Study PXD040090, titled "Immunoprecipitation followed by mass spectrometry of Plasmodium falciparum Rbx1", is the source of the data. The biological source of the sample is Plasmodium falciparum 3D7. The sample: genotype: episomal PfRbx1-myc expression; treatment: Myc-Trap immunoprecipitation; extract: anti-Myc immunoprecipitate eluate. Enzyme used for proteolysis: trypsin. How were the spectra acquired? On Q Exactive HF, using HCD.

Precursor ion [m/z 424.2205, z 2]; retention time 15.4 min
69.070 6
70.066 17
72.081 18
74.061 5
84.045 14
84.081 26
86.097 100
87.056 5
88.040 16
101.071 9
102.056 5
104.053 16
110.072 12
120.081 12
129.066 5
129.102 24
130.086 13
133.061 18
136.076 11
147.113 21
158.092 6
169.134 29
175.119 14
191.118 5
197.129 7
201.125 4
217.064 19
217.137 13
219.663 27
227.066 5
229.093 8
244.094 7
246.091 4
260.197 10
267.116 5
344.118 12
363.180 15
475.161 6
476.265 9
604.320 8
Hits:
1) IMNNDLK - 85%
Calculated mass: 846.4269 Da; Precursor error: -0.6 ppm; Cleavages seen: 2 of 6; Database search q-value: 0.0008; Protein's organism: Plasmodium falciparum; Measured neutral mass: 846.426 Da; Order not fixed by the main ion series: I1-D5
Interpreted peaks: {"147.113": "y1 +K", "260.197": "y2 +L", "129.102": "y1-H2O", "130.086": "y1-NH3", "217.137": "a2", "344.118": "NND internal", "475.161": "MNND internal", "84.081": "immonium K-NH3", "86.097": "immonium L/I", "87.056": "immonium N", "88.040": "immonium D", "104.053": "immonium M"}